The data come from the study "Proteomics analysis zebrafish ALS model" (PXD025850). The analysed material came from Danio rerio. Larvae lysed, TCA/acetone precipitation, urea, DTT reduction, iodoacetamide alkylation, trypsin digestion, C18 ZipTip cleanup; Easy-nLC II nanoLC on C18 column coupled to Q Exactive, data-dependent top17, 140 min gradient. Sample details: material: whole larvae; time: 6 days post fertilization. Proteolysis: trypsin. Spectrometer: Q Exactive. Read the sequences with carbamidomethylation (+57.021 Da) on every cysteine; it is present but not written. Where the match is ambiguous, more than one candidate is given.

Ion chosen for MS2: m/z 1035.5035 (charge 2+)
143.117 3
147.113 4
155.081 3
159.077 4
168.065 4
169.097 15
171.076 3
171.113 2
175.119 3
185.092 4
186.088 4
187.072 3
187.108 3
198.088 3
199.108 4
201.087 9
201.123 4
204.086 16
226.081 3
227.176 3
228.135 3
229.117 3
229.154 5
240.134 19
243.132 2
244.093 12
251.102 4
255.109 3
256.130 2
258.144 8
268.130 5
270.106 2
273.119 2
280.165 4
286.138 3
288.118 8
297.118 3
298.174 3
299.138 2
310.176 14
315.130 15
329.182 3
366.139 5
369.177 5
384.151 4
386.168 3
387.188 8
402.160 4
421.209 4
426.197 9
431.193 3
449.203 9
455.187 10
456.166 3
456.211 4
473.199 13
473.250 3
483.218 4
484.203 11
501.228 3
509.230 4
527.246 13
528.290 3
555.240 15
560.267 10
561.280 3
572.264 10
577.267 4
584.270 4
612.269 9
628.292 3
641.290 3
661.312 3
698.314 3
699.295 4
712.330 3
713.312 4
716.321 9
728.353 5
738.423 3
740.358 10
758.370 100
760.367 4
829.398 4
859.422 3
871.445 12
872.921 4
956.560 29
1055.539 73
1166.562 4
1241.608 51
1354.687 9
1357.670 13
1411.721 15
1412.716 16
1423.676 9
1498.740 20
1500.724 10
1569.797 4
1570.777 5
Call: VSAENASGIGEPSLPTSYYK
Match probability: 0.99
Modifications: none; Elemental formula: C91H140N22O33; Monoisotopic mass: 2068.9953 Da; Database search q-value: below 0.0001; Source protein: Titin isoform X1 (ttn.1, A0AC58GHJ4); Residues: 18237-18256; Taxon: Danio rerio
Peak annotations:
mz,ion
758.370,y6
1055.539,y9
1241.608,y11
1498.740,y14
240.134,b3-H2O
1412.716,y13 M+1
555.240,b6-NH3
1411.721,y13
315.130,internal-AEN
169.097,b2-H2O
310.176,y2
244.093,internal-EN
871.445,y7
484.203,b5-NH3
560.267,y4
572.264,b6
740.358,y6-H2O
612.269,internal-PTSYY
716.321,b8
1354.687,y12
201.087,internal-AE
449.203,internal-PTSY
258.144,b3
288.118,internal-SAE
387.188,b4
268.130,internal-PTS-H2O
369.177,b4-H2O
1569.797,y15
186.088,internal-NA
159.077,internal-SA
147.113,y1
402.160,internal-SAEN
1166.562,y10-H2O
201.123,internal-SL
185.092,internal-PS
699.295,b8-NH3
456.211,y3-NH3
280.165,internal-PSL-H2O
829.398,b9
483.218,b5-H2O
199.108,internal-PT
251.102,internal-SY
661.312,y5
297.118,internal-AEN-H2O
386.168,internal-AENA
286.138,internal-PTS
698.314,b8-H2O
641.290,b7-H2O
255.109,internal-NAS-H2O
501.228,b5
187.108,b2
329.182,internal-ASGI
187.072,internal-GE
143.117,internal-GI-CO
298.174,internal-PSL
228.135,internal-GIG
226.081,internal-EN-H2O
273.119,internal-NAS
171.113,internal-GI
270.106,internal-SAE-H2O